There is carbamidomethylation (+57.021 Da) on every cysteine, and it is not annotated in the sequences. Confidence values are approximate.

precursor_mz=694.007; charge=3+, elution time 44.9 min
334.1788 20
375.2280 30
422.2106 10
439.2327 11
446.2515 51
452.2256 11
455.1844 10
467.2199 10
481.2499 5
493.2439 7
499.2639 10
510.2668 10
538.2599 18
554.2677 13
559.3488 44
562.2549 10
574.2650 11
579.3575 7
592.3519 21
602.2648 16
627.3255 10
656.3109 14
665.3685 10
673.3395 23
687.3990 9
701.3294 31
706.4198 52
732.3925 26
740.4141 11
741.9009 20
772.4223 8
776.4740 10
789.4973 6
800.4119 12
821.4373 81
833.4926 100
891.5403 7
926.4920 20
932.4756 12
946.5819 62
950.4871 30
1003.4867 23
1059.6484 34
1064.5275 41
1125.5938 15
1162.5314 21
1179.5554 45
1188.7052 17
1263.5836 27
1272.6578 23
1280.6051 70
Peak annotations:
334.1788,b3
375.2280,y3
481.2499,b4
538.2599,b5
559.3488,y5
673.3395,a6
701.3294,b6
706.4198,y6
800.4119,b7
821.4373,y7
932.4756,y8-H2O
950.4871,y8
1064.5275,y9
1162.5314,y10-NH3
1179.5554,y10
1263.5836,y11-NH3
1280.6051,y11
Ranking:
1. YAVFGYVTDNEDFLADLK	near certain
Mods: none | Formula: C97H138N20O31 | Share of listed intensity explained: 47% | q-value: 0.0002 | Measured neutral mass: 2078.999 Da | Stretches of unproven order: Y1-V3, L14-A15, D16-K18
Probable second peptide in the scan: QILIEPIFAQWIQSAHGK/3 at m/z 693.73, with y5 499.2639, y6 627.3255, y8 926.4920, y11 1272.6578

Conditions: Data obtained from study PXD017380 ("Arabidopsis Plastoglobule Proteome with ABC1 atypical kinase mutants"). Sample origin: Arabidopsis thaliana. Digestion of the proteins employed trypsin. Instrument of acquisition: Q Exactive.